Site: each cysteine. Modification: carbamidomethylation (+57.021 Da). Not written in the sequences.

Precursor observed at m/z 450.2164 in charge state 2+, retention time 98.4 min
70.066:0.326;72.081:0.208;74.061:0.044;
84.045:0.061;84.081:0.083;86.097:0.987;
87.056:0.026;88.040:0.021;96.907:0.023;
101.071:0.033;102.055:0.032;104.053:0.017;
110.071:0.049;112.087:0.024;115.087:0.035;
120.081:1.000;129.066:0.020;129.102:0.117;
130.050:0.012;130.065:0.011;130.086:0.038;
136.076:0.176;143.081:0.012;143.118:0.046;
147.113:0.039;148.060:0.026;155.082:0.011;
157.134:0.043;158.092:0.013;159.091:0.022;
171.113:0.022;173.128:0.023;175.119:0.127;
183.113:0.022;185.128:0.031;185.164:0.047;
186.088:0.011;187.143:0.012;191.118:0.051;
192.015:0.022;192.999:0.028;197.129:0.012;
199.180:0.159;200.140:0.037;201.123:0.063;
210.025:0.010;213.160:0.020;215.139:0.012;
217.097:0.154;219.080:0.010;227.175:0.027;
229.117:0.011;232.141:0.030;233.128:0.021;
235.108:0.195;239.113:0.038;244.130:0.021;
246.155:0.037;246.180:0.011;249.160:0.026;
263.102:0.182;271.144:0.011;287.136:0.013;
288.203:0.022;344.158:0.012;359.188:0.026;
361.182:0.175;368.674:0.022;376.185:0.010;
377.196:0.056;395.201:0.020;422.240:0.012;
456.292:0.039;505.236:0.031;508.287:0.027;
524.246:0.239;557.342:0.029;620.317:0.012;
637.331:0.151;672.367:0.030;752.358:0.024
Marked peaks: 175.12 = y1+ +R | 232.14 = y2+ +G | 395.20 = y3+ +Y | 524.25 = y4+ +E | 752.36 = y6+ +EV | 376.19 = b3+ +FEV | 158.09 = y1-NH3+ | 377.20 = y3-H2O+ | 72.08 = imm(V) | 84.05 = imm(E-H2O) | 102.06 = imm(E) | 112.09 = imm(R-NH3) | 120.08 = imm(F) | 136.08 = imm(Y)
Interpretation: FEVEYGR
Certainty: 0.95
Could also be: none
PTMs: none
Error: -0.3 ppm
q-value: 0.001

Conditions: The digest was prepared with trypsin. MS/MS on Q Exactive, fragmentation by HCD.